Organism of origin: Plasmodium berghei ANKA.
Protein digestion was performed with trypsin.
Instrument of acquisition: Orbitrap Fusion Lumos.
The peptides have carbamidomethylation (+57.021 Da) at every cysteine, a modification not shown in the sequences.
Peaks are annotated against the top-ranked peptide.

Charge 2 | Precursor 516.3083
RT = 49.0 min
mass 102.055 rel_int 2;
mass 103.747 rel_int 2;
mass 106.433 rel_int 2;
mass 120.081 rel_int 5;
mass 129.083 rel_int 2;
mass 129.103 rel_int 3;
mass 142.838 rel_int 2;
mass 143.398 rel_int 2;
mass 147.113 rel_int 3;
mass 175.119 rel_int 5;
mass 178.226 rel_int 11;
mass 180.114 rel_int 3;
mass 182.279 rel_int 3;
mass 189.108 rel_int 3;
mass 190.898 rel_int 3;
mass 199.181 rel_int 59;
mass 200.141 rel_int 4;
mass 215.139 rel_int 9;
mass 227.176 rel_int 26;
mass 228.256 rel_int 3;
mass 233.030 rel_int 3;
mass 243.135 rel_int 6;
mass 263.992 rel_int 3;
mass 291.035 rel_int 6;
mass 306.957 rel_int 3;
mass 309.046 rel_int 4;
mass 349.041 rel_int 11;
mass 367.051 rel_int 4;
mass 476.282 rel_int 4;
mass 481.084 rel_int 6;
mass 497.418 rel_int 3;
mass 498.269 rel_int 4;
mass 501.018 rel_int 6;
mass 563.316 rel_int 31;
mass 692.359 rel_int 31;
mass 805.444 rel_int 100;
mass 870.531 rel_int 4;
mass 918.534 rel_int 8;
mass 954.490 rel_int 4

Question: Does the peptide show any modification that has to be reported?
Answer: Negative.

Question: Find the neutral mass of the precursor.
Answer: Applying (m/z − 1.00728) × 2 yields 1030.602 Da.

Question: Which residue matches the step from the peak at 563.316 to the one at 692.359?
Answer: Observed difference: 129.043. Matching residue: glutamate (E). Residue mass: 129.043.

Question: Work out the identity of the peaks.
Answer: y_1 = 175.119 | y_4 = 476.282 | y_5 = 563.316 | y_6 = 692.359 | y_7 = 805.444 | y_8 = 918.534 | b_2 = 227.176 | a_2 = 199.181 | int(TI) = 215.139 | int(LE) = 243.135 | imm. E = 102.055

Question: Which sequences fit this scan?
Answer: LILESSTIR [0.99]

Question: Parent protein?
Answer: Coatomer subunit gamma (PBANKA_0903900, A0A509AJQ1), residues 537 to 545.

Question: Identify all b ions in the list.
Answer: b2.